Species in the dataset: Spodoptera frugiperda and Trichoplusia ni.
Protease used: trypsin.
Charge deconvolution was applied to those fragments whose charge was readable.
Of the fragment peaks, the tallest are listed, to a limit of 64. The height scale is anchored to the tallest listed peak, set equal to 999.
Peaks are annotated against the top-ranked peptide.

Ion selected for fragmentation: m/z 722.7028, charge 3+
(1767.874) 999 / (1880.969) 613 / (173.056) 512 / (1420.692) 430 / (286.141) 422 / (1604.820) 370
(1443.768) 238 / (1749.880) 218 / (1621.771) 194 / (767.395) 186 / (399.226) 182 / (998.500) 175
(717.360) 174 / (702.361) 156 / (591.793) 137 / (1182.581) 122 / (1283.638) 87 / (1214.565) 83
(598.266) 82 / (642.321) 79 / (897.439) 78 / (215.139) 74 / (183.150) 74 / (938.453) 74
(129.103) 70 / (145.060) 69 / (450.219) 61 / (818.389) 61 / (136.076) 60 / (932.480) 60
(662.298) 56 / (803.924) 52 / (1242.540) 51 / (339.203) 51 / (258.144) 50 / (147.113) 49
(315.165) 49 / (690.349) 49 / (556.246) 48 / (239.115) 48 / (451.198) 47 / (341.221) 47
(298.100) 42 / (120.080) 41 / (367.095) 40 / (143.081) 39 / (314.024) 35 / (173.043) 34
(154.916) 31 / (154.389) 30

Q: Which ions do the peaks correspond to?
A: 1767.874 = y15; 1880.969 = y16; 173.056 = b1; 1420.692 = y12; 286.141 = b2; 1604.820 = y14; 1749.880 = y15-H2O; 767.395 = y13^2; 399.226 = b3; 591.793 = y10^2; 1182.581 = y10; 1283.638 = y11; 642.321 = y11^2; 129.103 = y1-H2O; 145.060 = a1; 450.219 = y4; 818.389 = y7; 136.076 = Imm-Y; 932.480 = y16-NH3^2; 662.298 = y6; 258.144 = a2; 147.113 = y1; 239.115 = internal-HT

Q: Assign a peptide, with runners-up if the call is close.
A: (+43.01)-EIIYALHTHNIRPDSTDK (prob. 0.90)

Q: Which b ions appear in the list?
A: b1, b2 and b3.

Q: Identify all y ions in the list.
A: y1, y4, y6, y7, y10, y11, y12, y13, y14, y15 and y16.